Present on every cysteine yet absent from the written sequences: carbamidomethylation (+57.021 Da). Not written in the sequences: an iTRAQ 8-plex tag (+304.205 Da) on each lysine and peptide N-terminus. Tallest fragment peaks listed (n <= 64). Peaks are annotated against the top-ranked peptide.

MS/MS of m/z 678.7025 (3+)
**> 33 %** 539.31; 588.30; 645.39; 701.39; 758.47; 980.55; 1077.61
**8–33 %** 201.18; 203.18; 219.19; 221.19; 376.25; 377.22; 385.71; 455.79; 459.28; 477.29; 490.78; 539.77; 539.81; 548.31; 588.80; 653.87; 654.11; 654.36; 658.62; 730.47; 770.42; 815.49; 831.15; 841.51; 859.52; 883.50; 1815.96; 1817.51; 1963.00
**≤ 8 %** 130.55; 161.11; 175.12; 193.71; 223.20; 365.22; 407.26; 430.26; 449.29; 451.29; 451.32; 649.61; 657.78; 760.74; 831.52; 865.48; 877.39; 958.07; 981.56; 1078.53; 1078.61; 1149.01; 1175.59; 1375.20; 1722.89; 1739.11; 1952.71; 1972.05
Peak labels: 451.29 = y1 +K; 883.50 = y2 +K; 980.55 = y3 +P; 1077.61 = y4 +P; 539.31 = y4++; 548.31 = b1 +Y[Phospho]; 865.48 = y2-H2O; 430.26 = b4-H3PO4++; 981.56 = y3 13C; 1078.53 = y4 13C
Proposed peptide: Y[Phospho]VT[Phospho]EPPKK
ID confidence: 99%
Modifications: phosphorylation on Y1 and phosphorylation on T3
Chemical formula: C66[13C]21H146N19[15N]3O28P2
Calculated monoisotopic mass: 2033.0768 Da
Mass error: +4.4 ppm
Matched intensity: 23%
Measured neutral mass: 2033.086 Da
Residues whose order the peaks leave open: V2-E4

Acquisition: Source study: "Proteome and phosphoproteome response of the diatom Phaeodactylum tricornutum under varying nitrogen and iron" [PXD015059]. The sample analysed here came from Phaeodactylum tricornutum. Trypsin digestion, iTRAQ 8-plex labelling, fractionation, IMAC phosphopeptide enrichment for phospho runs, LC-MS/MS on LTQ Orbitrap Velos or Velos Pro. Recorded for this sample: material: cells; fraction: fraction 1. Which instrument? LTQ Orbitrap Velos. Fragments were measured at unit resolution, so match them within 0.5 m/z.